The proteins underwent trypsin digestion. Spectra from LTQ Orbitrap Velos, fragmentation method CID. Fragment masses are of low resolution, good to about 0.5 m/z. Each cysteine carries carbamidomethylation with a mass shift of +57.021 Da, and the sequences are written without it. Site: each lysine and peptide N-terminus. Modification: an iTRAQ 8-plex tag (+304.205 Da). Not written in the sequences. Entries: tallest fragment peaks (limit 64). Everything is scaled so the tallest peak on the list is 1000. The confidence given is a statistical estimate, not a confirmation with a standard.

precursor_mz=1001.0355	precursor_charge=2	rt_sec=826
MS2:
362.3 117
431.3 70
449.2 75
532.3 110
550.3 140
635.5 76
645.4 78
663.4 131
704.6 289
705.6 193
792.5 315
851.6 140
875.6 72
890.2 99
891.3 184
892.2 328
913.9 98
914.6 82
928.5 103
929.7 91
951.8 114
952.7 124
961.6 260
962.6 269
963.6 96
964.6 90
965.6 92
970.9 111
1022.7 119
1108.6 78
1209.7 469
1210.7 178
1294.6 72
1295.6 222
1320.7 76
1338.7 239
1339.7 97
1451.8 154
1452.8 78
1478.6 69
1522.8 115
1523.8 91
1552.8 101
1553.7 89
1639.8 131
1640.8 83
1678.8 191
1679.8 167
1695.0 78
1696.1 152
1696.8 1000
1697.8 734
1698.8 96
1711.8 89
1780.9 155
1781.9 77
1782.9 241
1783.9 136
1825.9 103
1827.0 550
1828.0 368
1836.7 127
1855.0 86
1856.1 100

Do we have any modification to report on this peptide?
Nope.

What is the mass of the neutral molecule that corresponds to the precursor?
A neutral mass of 2000.056 Da follows from (m/z − 1.00728) × 2.

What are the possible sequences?
GSTIETEQKEDR
Confidence: firm, 99%
Lower-ranked matches: none

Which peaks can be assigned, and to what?
b1+ = 362.3, b2-H2O+ = 431.3, b2+ = 449.2, b3-H2O+ = 532.3, b3+ = 550.3, a4+ = 635.5, b4-H2O+ = 645.4, b4+ = 663.4, b5+ = 792.5, y4+ = 851.6, b6-H2O+ = 875.6, y5-H2O+ = 961.6, y5-NH3+ = 962.6, y5-NH3+ isotope = 963.6, b7+ = 1022.7, y6+ = 1108.6, y7+ = 1209.7, y7+ isotope = 1210.7, y8-H2O+ = 1320.7, y8+ = 1338.7, y8+ isotope = 1339.7, y9+ = 1451.8, y9+ isotope = 1452.8, y10+ = 1552.8, y10+ isotope = 1553.7, y11+ = 1639.8, y11+ isotope = 1640.8, b10-NH3+ = 1695.0, b10+ = 1711.8, b11+ = 1827.0, b11+ isotope = 1828.0

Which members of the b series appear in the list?
b1, b2, b3, b4, b5, b7, b10 and b11.

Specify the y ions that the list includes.
y4, y6, y7, y8, y9, y10 and y11.

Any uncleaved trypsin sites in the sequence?
The sequence shows 1: after K9.

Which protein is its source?
ENAH, actin regulator (Enah, A0A8I6GMP8, Rattus norvegicus), residues 699 to 710.